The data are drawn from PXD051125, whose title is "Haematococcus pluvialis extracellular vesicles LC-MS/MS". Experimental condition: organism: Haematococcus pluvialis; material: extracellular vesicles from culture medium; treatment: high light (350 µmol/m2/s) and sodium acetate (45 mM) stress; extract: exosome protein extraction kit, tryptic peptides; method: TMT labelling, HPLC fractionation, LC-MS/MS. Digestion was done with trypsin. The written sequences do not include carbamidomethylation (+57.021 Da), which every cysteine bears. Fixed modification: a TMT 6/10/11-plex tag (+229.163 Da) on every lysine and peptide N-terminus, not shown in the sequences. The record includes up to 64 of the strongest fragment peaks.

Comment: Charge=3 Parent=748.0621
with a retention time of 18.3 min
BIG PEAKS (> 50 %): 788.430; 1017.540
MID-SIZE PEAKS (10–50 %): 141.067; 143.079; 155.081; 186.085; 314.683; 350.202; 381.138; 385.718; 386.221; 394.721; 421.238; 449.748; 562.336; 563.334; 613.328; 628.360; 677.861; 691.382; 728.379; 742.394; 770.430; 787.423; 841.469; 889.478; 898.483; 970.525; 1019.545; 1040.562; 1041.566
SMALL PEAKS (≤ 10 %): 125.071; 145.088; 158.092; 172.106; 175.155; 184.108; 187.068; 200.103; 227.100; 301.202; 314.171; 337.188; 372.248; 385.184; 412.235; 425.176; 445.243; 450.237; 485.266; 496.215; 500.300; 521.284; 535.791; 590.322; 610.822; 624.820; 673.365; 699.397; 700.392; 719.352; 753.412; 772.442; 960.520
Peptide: AAQQAAAGAANAGATPEEGK
Confidence in the match: 99%
PTMs: only the fixed ones | Molecular formula: C88[13C]8H158N26[15N]2O33 | Monoisotopic mass: 2241.1755 Da | Intensity explained: 53% | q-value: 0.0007 | Protein match: Uncharacterized protein (HaLaN_26277, A0A6A0A5U9) | Residues: 70-89 | Observed mass: 2241.164 Da | Residues whose order the peaks leave open: N11-A12, E18-K20
Labelled peaks: 158.09 -> int AN-CO | 172.11 -> int AQ-CO | 186.09 -> int AN | 200.10 -> int AQ | 227.10 -> int PE | 301.20 -> b1 | 337.19 -> y4-H2O++ | 372.25 -> b2 | 385.72 -> y5-H2O++ | 394.72 -> y5++ | 445.24 -> y6++ | 500.30 -> b3 | 535.79 -> y9-H2O++ | 562.34 -> y3 | 628.36 -> b4 | 673.37 -> y4-H2O | 691.38 -> y4 | 699.40 -> b5 | 742.39 -> prec-NH3+++ | 753.41 -> b6-NH3 | 770.43 -> b6 | 788.43 -> y5 | 841.47 -> b7 | 889.48 -> y6 | 898.48 -> b8 | 960.52 -> y7 | 1017.54 -> y8 | 1040.56 -> b10